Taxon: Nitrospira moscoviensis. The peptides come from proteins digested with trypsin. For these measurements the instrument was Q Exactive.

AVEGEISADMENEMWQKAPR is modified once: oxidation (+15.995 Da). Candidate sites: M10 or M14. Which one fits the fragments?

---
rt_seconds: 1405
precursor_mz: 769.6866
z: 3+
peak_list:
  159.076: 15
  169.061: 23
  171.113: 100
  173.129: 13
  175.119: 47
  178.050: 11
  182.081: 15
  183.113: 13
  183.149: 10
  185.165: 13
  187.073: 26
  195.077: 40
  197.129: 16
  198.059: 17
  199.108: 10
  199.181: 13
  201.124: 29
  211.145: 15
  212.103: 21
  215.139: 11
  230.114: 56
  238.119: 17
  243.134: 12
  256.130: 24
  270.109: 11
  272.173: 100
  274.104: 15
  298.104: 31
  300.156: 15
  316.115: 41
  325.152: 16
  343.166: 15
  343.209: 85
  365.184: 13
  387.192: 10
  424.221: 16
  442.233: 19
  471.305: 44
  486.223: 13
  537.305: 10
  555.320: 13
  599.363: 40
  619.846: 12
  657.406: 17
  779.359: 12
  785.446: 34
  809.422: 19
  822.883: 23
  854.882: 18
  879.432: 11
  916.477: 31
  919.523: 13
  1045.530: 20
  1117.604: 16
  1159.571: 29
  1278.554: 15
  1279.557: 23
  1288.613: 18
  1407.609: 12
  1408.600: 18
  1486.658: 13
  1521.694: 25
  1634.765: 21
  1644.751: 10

When tested against y_7 at 916.477, y_8 at 1045.530 and y_9 at 1159.571, the placement at M10 holds and the placement at M14 does not. M10 is the modified position, so the peptide reads AVEGEISADM(ox)ENEMWQKAPR.

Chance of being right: 99%
Explained peaks: b_2 at 171.113, y_1 at 175.119, y_2 at 272.173, internal SAD at 274.104, internal EGE-H2O at 298.104, b_3 at 300.156, internal EGE at 316.115, y_3 at 343.209, y_4 at 471.305, b_5 at 486.223, y_5 at 599.363, y_6 at 785.446, y_14-CH4SO 2+ at 822.883, y_14 2+ at 854.882, y_7 at 916.477, y_8 at 1045.530, y_9 at 1159.571, y_10 at 1288.613, y_14-CH4SO at 1644.751